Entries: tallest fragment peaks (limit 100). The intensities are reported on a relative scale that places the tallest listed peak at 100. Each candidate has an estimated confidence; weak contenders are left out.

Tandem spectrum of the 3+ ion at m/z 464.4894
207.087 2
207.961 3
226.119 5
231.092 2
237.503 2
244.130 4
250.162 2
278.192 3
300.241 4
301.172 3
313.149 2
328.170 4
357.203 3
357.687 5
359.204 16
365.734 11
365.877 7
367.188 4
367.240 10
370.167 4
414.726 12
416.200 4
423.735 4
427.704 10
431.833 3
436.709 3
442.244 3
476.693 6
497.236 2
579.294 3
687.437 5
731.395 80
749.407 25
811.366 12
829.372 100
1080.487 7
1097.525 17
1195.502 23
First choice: DKS(ph)HS(ph)HT(ph)PSR
Estimated confidence: 0.85
Alternatives: none close
Mods: phosphorylation on S3, phosphorylation on S5 and phosphorylation on T7; Elemental formula: C46H77N18O26P3; Calculated monoisotopic mass: 1390.4469 Da; Explained intensity: 8%; Bonds covered: 2 of 9; Organism: Homo sapiens
Identified fragments:
359.204,y3
244.130,b2
442.244,y4-H3PO4
579.294,y5-H3PO4
226.119,b2-H2O
313.149,b3-H3PO4
431.833,precursor-H3PO4 3+

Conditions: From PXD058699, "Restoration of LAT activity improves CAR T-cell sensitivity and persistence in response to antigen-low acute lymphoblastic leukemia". The sample was sourced from Homo sapiens. The proteins underwent trypsin digestion. The mass spectrometer was Q Exactive HF-X. Charge deconvolution was applied to those fragments whose charge was readable.